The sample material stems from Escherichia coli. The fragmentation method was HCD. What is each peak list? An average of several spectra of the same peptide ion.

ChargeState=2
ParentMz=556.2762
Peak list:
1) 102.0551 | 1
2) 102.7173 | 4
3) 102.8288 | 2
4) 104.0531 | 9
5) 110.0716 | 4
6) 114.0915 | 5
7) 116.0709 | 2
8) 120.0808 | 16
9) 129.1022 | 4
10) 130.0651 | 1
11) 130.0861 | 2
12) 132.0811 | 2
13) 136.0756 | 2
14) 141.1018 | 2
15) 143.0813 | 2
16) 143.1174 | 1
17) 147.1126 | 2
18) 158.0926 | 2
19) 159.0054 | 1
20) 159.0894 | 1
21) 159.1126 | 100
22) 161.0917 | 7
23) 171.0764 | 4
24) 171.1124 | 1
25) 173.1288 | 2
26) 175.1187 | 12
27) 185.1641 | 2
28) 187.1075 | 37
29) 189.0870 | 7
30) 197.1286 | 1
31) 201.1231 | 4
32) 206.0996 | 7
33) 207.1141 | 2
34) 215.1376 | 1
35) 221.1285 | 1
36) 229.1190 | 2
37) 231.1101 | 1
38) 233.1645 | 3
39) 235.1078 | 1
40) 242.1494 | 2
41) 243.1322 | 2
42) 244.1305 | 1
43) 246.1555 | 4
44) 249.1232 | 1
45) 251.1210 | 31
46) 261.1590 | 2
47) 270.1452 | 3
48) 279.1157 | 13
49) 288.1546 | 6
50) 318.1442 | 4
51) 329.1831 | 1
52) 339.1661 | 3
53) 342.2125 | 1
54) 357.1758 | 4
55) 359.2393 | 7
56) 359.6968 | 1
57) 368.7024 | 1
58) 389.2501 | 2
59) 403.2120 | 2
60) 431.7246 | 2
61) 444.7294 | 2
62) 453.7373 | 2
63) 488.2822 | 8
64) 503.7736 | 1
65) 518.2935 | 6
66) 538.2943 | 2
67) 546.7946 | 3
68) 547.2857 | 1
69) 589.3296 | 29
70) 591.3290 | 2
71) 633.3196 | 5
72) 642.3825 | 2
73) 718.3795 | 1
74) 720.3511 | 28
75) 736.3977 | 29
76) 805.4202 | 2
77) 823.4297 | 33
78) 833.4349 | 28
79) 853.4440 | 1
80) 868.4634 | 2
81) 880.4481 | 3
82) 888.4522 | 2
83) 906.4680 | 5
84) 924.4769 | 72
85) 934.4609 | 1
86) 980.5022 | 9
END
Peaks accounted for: y1 (175.12), y3 (389.25), y4 (518.29), y5 (633.32), y6 (720.35), y7 (833.43), y8 (980.50), b2 (279.12), y1-NH3 (158.09), a2 (251.12), imm E (102.06), imm M (104.05), imm F (120.08)
First choice: MFISDETLR
Probability correct: 99%
Mods: none | Elemental formula: C48H78N12O16S | Calculated mass: 1110.5379 Da | Order not shown by the fragments: T7-L8